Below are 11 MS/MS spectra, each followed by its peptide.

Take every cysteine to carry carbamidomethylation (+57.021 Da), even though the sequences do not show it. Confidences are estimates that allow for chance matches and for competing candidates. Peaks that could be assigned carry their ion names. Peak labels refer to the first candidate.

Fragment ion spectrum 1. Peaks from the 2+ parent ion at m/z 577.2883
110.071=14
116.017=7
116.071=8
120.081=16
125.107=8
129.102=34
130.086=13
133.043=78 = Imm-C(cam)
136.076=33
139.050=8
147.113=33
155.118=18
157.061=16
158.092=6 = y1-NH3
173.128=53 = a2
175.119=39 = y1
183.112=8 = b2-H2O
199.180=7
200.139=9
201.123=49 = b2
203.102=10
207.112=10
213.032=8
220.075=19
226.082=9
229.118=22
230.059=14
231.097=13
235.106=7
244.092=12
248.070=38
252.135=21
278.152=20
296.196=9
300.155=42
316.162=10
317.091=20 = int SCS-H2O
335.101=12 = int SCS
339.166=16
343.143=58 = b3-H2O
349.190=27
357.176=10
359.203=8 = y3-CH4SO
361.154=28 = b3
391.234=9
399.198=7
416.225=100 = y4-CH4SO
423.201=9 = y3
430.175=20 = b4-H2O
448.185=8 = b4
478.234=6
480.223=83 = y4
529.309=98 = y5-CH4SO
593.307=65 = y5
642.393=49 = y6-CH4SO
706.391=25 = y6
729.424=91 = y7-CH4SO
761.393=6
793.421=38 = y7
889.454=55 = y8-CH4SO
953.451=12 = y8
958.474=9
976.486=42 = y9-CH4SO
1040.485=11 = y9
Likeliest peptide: LSCSLLGTM(+15.99)R, probability 99%

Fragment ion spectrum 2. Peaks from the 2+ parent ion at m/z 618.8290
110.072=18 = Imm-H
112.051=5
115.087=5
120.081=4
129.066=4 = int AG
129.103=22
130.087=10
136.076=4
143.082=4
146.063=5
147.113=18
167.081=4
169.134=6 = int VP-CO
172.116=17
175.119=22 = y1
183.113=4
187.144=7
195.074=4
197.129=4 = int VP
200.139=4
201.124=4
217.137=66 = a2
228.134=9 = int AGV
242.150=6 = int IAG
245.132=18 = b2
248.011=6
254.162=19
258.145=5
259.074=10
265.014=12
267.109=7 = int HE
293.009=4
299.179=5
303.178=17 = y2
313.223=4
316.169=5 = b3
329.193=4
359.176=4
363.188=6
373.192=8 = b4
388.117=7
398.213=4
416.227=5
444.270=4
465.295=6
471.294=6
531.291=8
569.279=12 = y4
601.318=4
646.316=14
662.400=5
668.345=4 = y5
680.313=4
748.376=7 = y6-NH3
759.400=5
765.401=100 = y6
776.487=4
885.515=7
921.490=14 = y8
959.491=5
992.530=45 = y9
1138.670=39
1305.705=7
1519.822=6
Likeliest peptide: MIAGVPVHEQR, probability 99%

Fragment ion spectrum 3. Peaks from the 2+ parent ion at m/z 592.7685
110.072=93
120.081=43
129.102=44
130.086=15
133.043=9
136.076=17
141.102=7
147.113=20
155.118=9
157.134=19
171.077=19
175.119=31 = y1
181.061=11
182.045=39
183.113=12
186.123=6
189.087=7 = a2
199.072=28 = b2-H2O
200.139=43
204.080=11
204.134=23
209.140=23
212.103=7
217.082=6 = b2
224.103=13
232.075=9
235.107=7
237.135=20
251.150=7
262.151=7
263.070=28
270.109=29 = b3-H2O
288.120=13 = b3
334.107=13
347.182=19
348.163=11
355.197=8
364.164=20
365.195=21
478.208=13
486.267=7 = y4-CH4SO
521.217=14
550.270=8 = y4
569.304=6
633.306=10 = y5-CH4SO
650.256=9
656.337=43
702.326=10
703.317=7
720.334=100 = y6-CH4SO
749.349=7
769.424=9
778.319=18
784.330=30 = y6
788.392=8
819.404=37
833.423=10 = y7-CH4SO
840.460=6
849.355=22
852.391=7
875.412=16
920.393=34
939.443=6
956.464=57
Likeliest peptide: ESAISM(+15.99)EVM(+15.99)R, probability 90%

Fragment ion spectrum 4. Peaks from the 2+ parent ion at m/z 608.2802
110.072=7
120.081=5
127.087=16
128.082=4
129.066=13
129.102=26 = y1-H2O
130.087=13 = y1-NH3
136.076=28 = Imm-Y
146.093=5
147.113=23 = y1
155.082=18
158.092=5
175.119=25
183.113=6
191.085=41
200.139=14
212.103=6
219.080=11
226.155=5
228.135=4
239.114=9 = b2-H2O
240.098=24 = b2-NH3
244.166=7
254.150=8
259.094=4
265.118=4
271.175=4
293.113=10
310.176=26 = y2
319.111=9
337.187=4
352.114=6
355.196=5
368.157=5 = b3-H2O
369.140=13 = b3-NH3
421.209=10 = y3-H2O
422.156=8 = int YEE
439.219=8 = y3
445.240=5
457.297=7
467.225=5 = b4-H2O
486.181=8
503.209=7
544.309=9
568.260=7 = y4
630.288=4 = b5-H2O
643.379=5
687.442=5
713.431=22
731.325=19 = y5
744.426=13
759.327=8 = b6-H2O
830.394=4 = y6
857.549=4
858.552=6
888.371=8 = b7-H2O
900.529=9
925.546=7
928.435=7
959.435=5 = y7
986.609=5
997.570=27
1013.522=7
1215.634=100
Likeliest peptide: QQEVYEEYK, probability 99%

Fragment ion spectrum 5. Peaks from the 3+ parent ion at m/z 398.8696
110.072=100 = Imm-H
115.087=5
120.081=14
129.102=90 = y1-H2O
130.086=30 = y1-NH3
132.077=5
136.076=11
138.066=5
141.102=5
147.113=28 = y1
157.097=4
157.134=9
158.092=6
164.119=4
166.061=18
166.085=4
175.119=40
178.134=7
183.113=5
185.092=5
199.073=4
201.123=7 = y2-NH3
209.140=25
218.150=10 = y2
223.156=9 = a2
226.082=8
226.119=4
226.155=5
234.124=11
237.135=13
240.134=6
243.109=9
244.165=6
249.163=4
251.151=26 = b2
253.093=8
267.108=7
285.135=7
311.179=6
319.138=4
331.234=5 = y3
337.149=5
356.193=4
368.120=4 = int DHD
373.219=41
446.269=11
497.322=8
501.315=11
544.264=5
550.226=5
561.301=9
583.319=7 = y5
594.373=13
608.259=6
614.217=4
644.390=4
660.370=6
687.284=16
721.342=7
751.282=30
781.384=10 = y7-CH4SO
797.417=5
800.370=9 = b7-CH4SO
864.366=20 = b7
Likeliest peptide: LHVM(+15.99)DHDLAK, probability 99%

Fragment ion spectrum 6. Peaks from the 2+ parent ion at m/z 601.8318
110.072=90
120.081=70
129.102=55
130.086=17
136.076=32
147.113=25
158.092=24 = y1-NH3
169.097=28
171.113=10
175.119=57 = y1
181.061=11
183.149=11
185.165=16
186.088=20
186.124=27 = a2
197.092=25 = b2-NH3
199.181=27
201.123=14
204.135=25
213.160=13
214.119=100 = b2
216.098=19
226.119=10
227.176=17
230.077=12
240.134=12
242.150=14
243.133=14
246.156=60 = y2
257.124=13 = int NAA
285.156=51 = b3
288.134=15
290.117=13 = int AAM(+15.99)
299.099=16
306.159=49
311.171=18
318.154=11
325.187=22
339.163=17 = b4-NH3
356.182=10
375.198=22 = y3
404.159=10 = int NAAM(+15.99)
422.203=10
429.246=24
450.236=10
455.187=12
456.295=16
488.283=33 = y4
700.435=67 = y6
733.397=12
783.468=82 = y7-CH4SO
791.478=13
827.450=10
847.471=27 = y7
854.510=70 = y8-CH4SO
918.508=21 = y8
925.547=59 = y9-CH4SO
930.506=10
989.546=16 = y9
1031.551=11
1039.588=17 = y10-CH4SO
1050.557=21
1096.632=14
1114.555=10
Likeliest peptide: VNAAM(+15.99)VLLEAR, probability 99%

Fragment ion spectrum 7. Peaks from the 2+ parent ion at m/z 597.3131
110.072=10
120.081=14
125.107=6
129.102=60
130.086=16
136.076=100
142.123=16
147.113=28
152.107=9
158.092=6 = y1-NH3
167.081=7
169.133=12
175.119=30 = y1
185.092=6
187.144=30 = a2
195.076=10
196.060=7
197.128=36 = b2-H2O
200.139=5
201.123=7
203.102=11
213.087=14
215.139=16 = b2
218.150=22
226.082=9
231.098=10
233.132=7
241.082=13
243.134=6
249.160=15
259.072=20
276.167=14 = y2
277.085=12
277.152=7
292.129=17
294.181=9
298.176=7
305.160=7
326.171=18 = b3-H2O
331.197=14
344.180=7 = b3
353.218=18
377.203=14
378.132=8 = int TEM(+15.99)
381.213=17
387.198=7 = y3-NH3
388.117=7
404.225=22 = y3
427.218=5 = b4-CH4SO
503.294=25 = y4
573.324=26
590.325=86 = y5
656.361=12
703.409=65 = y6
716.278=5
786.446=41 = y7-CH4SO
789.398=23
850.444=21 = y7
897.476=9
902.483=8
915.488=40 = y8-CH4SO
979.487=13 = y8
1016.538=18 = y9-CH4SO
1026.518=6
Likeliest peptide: LTEM(+15.99)LSVQTR, probability 99%

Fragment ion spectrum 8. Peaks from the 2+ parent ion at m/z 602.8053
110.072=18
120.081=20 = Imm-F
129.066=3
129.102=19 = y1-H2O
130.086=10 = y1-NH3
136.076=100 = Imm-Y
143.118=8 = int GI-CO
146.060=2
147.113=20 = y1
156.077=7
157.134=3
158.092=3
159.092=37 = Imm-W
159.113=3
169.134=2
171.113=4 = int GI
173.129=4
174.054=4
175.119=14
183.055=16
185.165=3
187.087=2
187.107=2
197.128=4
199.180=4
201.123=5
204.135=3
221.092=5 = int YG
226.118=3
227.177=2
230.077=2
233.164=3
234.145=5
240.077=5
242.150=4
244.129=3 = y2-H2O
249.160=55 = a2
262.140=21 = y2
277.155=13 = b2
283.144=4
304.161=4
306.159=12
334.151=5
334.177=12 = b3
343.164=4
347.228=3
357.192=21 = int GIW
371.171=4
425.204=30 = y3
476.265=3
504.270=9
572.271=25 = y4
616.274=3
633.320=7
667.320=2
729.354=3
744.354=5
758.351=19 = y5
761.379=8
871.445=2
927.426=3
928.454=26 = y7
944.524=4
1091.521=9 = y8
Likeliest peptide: IYGIWFYDK, probability 99%

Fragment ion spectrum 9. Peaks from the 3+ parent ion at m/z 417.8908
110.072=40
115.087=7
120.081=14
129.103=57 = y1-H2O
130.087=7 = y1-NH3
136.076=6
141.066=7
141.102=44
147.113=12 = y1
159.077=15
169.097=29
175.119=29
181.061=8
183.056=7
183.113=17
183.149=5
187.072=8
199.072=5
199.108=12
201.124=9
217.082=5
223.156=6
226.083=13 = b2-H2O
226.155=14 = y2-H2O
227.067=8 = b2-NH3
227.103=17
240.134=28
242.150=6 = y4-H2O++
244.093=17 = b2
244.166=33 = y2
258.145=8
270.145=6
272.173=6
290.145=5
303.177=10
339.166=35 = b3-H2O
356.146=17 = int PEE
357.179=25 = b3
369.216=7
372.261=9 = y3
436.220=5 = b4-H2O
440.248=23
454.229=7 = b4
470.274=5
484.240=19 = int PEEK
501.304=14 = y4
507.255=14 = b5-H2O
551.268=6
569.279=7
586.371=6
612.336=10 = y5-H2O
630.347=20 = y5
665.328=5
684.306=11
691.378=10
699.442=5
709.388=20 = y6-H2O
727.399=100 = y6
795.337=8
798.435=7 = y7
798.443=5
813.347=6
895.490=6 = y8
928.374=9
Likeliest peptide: QDLPAPEEKPK, probability 99%

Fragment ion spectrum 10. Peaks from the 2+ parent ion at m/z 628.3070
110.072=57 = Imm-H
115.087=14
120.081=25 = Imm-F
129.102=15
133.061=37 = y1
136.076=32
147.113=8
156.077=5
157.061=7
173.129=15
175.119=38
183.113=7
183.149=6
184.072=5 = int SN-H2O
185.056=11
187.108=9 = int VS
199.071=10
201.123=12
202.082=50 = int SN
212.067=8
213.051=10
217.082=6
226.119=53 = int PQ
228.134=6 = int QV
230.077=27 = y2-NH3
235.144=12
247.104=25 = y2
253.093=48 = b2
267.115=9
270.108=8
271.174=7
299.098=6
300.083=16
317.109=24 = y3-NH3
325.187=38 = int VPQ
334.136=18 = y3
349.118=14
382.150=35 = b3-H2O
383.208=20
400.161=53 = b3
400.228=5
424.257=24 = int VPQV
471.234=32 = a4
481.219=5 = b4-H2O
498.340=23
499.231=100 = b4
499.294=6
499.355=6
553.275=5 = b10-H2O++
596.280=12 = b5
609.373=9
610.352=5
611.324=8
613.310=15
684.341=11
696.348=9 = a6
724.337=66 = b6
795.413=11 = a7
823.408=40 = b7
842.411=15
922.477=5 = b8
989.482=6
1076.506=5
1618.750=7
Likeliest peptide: HDFVPQVVSNN, probability 99%

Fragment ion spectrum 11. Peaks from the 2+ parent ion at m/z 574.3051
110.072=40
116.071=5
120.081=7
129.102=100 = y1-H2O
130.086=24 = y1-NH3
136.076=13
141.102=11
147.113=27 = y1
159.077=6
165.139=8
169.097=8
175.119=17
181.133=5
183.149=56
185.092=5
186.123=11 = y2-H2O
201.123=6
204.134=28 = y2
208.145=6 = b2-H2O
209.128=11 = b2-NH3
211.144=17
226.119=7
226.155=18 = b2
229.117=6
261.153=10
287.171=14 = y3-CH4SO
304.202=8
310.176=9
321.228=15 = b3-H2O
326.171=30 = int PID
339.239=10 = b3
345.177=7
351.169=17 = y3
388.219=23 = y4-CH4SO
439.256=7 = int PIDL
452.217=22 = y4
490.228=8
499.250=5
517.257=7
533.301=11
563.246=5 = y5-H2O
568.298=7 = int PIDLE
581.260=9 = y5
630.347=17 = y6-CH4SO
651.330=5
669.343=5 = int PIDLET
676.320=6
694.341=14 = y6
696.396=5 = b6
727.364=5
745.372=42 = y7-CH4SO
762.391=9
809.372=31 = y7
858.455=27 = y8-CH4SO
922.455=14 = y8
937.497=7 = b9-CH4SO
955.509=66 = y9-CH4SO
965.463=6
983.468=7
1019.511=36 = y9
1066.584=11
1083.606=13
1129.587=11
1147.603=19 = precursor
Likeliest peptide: KPIDLETM(+15.99)GK, probability 99%

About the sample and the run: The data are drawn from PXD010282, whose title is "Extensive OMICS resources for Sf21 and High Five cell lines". The study covers Spodoptera frugiperda and Trichoplusia ni. The protein sample was treated with trypsin for digestion. Multiply charged fragments may be listed at their singly charged m/z, since the data were charge-deconvoluted.